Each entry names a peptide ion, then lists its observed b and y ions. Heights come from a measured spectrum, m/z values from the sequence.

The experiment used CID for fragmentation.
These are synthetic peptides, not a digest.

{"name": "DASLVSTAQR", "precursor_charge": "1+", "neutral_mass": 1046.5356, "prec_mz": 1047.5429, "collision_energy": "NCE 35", "MZ": [475.262, 486.256, 562.294, 661.363, 774.447, 861.479, 932.516], "abundance": [1, 1, 1, 1, 2, 3, 100], "assignment": ["y4", "b5", "y5", "y6", "y7", "y8", "y9"]}

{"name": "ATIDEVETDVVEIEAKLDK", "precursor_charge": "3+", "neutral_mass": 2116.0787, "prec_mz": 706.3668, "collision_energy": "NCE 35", "MZ": [401.203, 530.246, 629.314, 680.372, 744.893, 794.427, 859.404, 916.462, 973.004, 974.431, 1023.528], "abundance": [3, 3, 3, 8, 31, 32, 30, 100, 93, 41, 2], "assignment": ["b4", "b5", "b6", "y12++", "y13++", "y14++", "b8", "y16++", "y17++", "b9", "y18++"]}

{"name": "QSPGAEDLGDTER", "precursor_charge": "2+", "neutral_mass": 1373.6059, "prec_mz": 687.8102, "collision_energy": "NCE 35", "MZ": [405.209, 520.236, 577.258, 580.265, 623.781, 690.342, 805.369, 934.411, 1159.523], "abundance": [4, 2, 11, 100, 2, 1, 9, 7, 10], "assignment": ["y3", "y4", "y5", "y11++", "y12++", "y6", "y7", "y8", "y11"]}

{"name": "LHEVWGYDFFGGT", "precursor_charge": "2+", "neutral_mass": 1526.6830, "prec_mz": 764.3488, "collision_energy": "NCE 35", "MZ": [234.108, 251.150, 380.193, 381.177, 479.261, 500.730, 528.245, 574.264, 643.272, 647.798, 665.341, 676.309, 704.820, 707.807, 722.362, 806.336, 863.357, 885.425, 1000.452, 1049.436, 1147.521, 1148.505, 1277.547, 1294.589, 1351.611, 1408.632], "abundance": [2, 12, 18, 28, 47, 3, 15, 10, 35, 42, 68, 37, 97, 8, 20, 13, 48, 100, 42, 55, 70, 38, 3, 80, 15, 5], "assignment": ["y3", "b2", "b3", "y4", "b4", "b8++", "y5", "b9++", "y6", "b10++", "b5", "b11++", "b12++", "y12++", "b6", "y7", "y8", "b7", "b8", "y9", "b9", "y10", "y11", "b10", "b11", "b12"]}

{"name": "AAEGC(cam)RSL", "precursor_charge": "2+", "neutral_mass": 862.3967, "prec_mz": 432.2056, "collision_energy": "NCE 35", "MZ": [132.102, 143.081, 219.134, 272.124, 329.146, 361.169, 366.658, 375.235, 396.687, 489.176, 535.266, 592.287, 645.277, 721.330, 732.309, 792.367], "abundance": [4, 34, 12, 23, 22, 100, 15, 18, 28, 4, 21, 98, 9, 74, 10, 2], "assignment": ["y1", "b2", "y2", "b3", "b4", "y6++", "b7++", "y3", "y7++", "b5", "y4", "y5", "b6", "y6", "b7", "y7"]}

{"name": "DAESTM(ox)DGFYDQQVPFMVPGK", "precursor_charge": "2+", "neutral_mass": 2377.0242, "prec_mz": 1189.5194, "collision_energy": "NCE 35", "MZ": [400.255, 531.296, 678.364, 704.850, 766.256, 775.417, 823.277, 874.486, 937.926, 970.346, 988.450, 1002.544, 1031.966, 1096.487, 1130.603, 1132.006, 1133.409, 1245.630, 1248.436, 1376.495, 1408.693, 1504.553, 1555.761, 1603.622, 1612.783, 1727.810, 1847.743, 1874.845, 1978.783], "abundance": [11, 4, 2, 2, 4, 100, 2, 13, 1, 8, 3, 6, 3, 4, 11, 5, 8, 14, 4, 4, 16, 8, 3, 57, 7, 3, 2, 1, 8], "assignment": ["y4", "y5", "y6", "y12++", "b7", "y7", "b8", "y8", "y16++", "b9", "y17++", "y9", "y18++", "y19++", "y10", "y20++", "b10", "y11", "b11", "b12", "y12", "b13", "y13", "b14", "y14", "y15", "b16", "y16", "b17"]}

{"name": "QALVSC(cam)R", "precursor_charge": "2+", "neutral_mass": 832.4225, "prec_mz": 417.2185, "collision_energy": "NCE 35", "MZ": [175.119, 200.103, 313.187, 317.671, 335.150, 422.182, 521.250, 634.334], "abundance": [38, 5, 10, 5, 10, 100, 24, 14], "assignment": ["y1", "b2", "b3", "y5++", "y2", "y3", "y4", "y5"]}

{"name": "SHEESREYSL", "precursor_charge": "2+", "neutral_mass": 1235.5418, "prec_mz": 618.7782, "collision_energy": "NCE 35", "MZ": [219.134, 225.098, 354.141, 363.662, 382.197, 428.183, 483.183, 509.715, 511.240, 553.231, 570.215, 575.262, 667.341, 726.317, 754.373, 855.359, 883.416, 1012.458, 1018.422, 1105.454], "abundance": [6, 55, 21, 3, 2, 17, 13, 70, 2, 88, 8, 40, 7, 7, 28, 13, 45, 100, 15, 3], "assignment": ["y2", "b2", "b3", "b6++", "y3", "b7++", "b4", "b8++", "y4", "b9++", "b5", "y9++", "y5", "b6", "y6", "b7", "y7", "y8", "b8", "b9"]}